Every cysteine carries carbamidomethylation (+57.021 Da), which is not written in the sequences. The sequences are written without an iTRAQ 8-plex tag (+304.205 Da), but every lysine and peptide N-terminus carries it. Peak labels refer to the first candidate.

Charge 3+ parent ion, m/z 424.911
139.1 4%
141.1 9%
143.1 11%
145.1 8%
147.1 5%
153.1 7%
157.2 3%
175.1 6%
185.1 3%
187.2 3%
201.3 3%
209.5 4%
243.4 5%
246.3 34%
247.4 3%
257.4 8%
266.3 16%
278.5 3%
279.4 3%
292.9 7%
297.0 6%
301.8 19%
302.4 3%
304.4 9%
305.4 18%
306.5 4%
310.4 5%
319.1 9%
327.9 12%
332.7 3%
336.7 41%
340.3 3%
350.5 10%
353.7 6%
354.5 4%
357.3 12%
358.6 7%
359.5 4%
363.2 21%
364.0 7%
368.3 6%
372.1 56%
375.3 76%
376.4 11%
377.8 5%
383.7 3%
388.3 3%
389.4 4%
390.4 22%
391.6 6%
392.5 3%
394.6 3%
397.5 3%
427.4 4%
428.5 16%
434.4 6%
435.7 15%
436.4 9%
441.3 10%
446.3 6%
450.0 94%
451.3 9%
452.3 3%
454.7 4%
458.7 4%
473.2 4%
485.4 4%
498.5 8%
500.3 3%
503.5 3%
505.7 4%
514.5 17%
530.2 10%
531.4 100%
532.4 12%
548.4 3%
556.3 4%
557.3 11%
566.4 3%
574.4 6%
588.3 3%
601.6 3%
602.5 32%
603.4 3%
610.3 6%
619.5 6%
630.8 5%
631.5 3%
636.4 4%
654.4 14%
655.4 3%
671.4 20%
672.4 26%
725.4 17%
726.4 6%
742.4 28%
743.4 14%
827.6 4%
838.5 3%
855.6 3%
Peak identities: 175.1 is y1, 246.3 is y2, 375.3 is y3, 446.3 is y4, 574.4 is y5, 671.4 is y6, 742.4 is y7, 372.1 is y7^2, 855.6 is y8, 428.5 is y8^2, 531.4 is b2, 602.5 is b3, 350.5 is b4^2, 827.6 is b5, 450.0 is b6^2, 514.5 is b7^2, 157.2 is y1-H2O, 357.3 is y3-H2O, 557.3 is y5-NH3, 654.4 is y6-NH3, 725.4 is y7-NH3, 390.4 is a1, 376.4 is y3 isotope, 532.4 is b2 isotope, 603.4 is b3 isotope, 655.4 is y6-NH3 isotope, 726.4 is y7-NH3 isotope, 743.4 is y7 isotope
Best hit: LLAD(-h2o)QAEAR
Probability: 0.90
Runners-up: -
Modified residues: dehydration on D4 | Theoretical neutral mass: 1271.7141 Da | Backbone bonds with an ion: 8 of 8 | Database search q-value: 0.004 | Observed mass: 1271.711 Da

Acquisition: The specimen is from Rattus rattus. Recorded for this sample: material: INS-1E insulinoma cells; strain: INS-1E. Digest: trypsin. Spectra from LTQ Orbitrap Velos, fragmentation method CID. Low-resolution MS/MS; allow 0.5 m/z on fragment masses.